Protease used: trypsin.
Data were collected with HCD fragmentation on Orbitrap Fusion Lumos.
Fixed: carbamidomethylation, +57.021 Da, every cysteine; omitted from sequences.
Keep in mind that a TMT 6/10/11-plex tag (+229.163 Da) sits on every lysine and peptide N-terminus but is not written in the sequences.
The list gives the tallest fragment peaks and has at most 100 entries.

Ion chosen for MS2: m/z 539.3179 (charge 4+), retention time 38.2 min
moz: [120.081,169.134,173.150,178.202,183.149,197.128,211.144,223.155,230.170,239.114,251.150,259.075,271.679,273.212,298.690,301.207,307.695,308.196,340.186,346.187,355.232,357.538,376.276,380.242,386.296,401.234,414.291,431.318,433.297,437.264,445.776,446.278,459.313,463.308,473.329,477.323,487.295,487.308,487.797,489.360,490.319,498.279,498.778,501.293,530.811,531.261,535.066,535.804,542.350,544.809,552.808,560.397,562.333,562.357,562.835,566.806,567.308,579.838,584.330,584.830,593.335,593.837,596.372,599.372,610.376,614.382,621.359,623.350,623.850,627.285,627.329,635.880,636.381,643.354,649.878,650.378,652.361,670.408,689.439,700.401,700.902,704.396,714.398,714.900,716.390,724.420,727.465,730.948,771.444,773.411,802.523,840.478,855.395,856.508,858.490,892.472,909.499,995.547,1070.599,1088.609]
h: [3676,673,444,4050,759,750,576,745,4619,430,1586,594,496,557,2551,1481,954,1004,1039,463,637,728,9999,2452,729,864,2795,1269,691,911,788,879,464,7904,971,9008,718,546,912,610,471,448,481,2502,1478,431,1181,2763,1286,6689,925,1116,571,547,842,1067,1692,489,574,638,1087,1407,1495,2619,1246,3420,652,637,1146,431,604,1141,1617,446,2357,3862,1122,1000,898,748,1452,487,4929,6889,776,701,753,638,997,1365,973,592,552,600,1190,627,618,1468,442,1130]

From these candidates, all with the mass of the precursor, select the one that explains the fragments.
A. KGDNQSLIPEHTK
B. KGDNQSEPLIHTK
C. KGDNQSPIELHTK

Choose C, KGDNQSPIELHTK. Count of matched b and y ions: 10 for A, 11 for B and 14 for C.

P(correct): 0.99
Peaks accounted for: 376.276 (y1 +K), 477.323 (y2 +T), 614.382 (y3 +H), 307.695 (y3^2+), 727.465 (y4 +L), 856.508 (y5 +E), 380.242 (b3^2+ +KGD), 437.264 (b4^2+ +N), 501.293 (b5^2+ +Q), 1088.609 (b6 +S), 544.809 (b6^2+), 593.335 (b7^2+ +P), 649.878 (b8^2+ +I), 714.398 (b9^2+ +E), 459.313 (y2-H2O), 596.372 (y3-H2O), 298.690 (y3-H2O^2+), 355.232 (y4-H2O^2+), 1070.599 (b6-H2O), 535.804 (b6-H2O^2+), 584.330 (b7-H2O^2+), 535.066 (prec-NH3^4+), 340.186 (internal PIE), 230.170 (whole tag), 584.830 (b7-H2O^2+ 13C), 593.837 (b7^2+ 13C), 714.900 (b9^2+ 13C)